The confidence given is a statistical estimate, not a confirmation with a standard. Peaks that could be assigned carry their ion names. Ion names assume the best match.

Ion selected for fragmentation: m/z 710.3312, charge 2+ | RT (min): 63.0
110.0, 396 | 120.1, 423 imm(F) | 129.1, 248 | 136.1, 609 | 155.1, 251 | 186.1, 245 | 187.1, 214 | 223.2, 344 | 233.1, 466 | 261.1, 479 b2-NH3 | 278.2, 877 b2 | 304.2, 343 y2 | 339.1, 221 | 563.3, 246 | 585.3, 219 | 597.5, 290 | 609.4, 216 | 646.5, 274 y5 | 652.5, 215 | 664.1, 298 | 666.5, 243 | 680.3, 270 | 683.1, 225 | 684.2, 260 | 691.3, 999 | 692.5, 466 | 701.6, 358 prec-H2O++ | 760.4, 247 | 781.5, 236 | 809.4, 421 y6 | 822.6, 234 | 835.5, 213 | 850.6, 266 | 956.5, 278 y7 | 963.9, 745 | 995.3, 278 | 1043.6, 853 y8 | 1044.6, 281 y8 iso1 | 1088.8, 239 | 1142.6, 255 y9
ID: YNVSFYNIDER, 99%
Mods: none | Elemental formula: C64H90N16O21 | Calculated monoisotopic mass: 1418.6466 Da | Error: +0.8 ppm | Share of listed intensity explained: 34% | Bonds covered: 6 of 10 | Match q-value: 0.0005 | Protein: Transmembrane protein (TGME49_278030, S8GAL4) | Position in protein: 884-894 | Protein's organism: Toxoplasma gondii | Order taken from the database: Y1-N2, N7-D9, E10-R11

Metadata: The specimen is from Toxoplasma gondii. The digesting enzyme was trypsin. Mass spectrometer used: Orbitrap Eclipse. MS2 resolution: low (0.5 m/z tolerance).